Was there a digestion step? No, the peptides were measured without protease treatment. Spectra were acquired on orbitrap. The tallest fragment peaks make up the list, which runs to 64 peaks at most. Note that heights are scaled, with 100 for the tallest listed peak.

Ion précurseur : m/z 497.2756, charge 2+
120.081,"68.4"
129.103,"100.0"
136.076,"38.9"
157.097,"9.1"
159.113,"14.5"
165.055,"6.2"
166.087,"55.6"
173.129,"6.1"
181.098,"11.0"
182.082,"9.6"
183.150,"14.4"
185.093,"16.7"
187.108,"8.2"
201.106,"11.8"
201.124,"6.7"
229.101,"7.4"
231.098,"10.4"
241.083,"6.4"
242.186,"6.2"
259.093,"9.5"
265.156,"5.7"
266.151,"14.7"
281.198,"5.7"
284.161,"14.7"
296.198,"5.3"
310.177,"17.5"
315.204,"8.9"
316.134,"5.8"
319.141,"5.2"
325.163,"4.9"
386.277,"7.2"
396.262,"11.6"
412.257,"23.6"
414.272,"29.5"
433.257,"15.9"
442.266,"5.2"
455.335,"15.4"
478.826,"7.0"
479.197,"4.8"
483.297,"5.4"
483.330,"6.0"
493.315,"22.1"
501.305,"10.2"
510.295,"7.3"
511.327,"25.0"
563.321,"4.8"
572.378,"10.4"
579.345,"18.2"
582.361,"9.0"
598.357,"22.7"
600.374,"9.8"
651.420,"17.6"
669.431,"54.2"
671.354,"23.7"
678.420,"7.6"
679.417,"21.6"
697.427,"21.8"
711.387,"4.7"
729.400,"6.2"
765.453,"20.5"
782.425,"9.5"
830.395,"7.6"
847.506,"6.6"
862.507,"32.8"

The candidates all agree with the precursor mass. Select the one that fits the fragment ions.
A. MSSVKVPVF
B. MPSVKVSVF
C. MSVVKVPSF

MPSVKVSVF, choice B.

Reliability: confident
Ion assignments: y(1) +F (166.087); y(2) +V (265.156); y(6) (678.420); y(7) +S (765.453); y(8) +P (862.507); b(2) +MP (229.101); b(3) +S (316.134); b(7) (729.400); b(7)-H2O (711.387); a(2) (201.106); int(PSV-H2O) (266.151); int(PSV) (284.161); int(SVK) (315.204); int(PSVK) (412.257); int(SVKV) (414.272); int(PSVKV) (511.327); int(PSVKVS) (598.357); Imm-F (120.081)